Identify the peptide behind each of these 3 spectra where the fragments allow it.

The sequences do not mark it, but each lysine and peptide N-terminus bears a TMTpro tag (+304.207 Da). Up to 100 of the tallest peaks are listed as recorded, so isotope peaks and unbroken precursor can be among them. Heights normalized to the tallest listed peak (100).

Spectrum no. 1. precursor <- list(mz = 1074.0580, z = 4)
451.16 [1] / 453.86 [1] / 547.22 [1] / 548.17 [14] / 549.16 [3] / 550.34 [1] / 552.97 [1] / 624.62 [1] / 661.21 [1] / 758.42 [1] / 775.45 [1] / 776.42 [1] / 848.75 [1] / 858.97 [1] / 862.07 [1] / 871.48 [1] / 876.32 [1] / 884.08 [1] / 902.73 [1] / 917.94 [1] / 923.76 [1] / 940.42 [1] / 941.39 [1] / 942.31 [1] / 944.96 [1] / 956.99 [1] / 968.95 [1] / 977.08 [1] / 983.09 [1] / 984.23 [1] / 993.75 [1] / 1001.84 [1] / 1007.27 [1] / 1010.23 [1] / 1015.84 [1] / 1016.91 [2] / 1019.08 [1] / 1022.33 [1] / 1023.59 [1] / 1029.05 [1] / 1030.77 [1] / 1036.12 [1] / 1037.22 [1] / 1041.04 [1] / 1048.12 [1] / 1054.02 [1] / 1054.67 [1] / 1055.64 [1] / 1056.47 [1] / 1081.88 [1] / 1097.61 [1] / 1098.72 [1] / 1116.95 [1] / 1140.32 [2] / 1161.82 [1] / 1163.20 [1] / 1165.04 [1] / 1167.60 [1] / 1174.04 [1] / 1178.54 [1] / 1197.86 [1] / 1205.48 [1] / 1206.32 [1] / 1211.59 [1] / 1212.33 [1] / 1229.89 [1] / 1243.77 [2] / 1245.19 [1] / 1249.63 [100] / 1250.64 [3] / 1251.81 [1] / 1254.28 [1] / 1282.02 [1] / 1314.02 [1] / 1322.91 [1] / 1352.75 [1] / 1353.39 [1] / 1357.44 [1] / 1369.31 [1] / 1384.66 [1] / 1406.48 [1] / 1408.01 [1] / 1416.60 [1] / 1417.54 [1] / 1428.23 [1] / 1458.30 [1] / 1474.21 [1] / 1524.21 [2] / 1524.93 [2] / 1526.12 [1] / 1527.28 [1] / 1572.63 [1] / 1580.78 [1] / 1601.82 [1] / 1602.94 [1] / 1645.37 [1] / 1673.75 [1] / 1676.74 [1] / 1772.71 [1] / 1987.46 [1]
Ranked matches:
  VVDNPIYLSDM(ox)GAALTGAESHELQDVLEETNIPK (0.60)
Labelled peaks: 548.17 y2; 549.16 y2+i; 1249.63 b32(3+)

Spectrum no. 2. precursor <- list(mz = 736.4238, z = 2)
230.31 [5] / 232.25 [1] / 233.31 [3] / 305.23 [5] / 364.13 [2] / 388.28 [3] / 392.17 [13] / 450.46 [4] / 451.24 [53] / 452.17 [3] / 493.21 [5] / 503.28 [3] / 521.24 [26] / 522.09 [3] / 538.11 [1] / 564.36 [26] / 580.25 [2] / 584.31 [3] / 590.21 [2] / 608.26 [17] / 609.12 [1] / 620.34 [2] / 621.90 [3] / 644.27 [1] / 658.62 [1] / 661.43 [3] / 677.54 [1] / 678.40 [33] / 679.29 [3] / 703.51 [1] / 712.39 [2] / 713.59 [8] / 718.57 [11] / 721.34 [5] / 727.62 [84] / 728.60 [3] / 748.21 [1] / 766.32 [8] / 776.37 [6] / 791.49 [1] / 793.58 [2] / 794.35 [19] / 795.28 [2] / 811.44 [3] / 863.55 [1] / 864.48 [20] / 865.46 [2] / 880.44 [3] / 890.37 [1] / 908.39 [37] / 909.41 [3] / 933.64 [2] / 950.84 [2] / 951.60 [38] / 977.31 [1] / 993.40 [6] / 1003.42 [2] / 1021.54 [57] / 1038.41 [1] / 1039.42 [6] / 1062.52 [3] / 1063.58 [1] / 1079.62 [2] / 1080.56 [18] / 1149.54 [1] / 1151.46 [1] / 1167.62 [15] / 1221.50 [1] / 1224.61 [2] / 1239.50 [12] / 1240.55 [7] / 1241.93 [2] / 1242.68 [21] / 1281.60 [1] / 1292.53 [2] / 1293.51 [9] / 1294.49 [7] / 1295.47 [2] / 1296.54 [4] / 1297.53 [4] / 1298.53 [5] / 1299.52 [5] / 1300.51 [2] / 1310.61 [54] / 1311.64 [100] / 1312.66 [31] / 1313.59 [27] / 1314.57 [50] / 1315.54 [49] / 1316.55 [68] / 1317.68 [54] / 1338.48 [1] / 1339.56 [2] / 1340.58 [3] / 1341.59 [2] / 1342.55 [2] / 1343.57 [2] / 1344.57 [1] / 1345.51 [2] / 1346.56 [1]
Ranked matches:
  SESWNLK (0.99)
Monoisotopic mass: 1470.8328 Da
Labelled peaks: 364.13 a1; 392.17 b1; 451.24 y1; 452.17 y1+i; 493.21 a2; 503.28 b2-H2O; 521.24 b2; 522.09 b2+i; 564.36 y2; 580.25 a3; 590.21 b3-H2O; 608.26 b3; 609.12 b3+i; 661.43 y3-NH3; 678.40 y3; 679.29 y3+i; 727.62 precursor-H2O(2+); 766.32 a4; 776.37 b4-H2O; 794.35 b4; 795.28 b4+i; 864.48 y4; 865.46 y4+i; 880.44 a5; 908.39 b5; 909.41 b5+i; 951.60 y5; 1021.54 b6; 1062.52 y6-H2O; 1080.56 y6

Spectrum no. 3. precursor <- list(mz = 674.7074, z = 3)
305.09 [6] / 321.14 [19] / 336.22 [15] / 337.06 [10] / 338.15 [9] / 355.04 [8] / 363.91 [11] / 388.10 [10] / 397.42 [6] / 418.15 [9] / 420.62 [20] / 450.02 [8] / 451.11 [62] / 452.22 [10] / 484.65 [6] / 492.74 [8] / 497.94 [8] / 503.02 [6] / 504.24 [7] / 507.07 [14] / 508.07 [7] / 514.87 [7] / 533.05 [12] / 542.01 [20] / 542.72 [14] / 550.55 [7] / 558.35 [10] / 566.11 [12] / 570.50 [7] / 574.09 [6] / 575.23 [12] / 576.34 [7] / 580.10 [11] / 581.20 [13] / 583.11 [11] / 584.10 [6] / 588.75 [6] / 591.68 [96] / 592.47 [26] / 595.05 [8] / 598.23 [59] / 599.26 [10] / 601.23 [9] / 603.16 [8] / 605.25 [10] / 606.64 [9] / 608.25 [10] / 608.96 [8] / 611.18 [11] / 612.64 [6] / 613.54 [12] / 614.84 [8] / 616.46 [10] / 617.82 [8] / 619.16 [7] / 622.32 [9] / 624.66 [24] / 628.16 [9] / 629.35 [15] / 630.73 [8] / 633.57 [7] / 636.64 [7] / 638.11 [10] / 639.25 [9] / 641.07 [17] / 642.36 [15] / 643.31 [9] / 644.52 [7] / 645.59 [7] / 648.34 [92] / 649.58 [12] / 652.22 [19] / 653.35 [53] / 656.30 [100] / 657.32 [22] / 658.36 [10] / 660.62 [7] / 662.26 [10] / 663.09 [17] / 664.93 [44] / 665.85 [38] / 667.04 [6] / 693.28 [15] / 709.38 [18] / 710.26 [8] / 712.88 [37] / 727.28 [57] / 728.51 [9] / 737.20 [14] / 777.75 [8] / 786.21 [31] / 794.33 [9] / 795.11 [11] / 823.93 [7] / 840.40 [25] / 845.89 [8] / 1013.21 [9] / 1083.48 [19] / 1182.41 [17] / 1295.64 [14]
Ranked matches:
  LGFATSSDVIEM(ox)K (0.99)
Monoisotopic mass: 2021.1000 Da
Labelled peaks: 418.15 b1; 420.62 y4(2+); 451.11 y1; 452.22 y1+i; 484.65 b7(2+); 542.72 b8(2+); 581.20 y2-NH3; 591.68 b9(2+); 598.23 y2; 599.26 y2+i; 614.84 y8(2+); 622.32 b3; 648.34 b10(2+); 656.30 y9-H2O(2+); 664.93 y9(2+); 693.28 b4; 712.88 b11(2+); 727.28 y3; 786.21 b12(2+); 794.33 b5; 840.40 y4; 1083.48 b8; 1295.64 b10

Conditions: Organism(s): Homo sapiens. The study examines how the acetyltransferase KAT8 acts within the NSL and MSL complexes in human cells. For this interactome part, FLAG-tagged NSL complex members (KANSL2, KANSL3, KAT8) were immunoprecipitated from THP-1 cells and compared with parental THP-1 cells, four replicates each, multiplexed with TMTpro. Recorded for this sample: strain: THP-1; material: cells, anti-FLAG immunoprecipitate; treatment: anti-FLAG pull-down; mixed bait: parental, FLAG-KANSL2, FLAG-KANSL3, FLAG-KAT8. The proteins had been digested by trypsin. Fragment spectra were generated by CID and measured on Orbitrap Fusion Lumos. Fragments were measured at unit resolution, so match them within 0.5 m/z.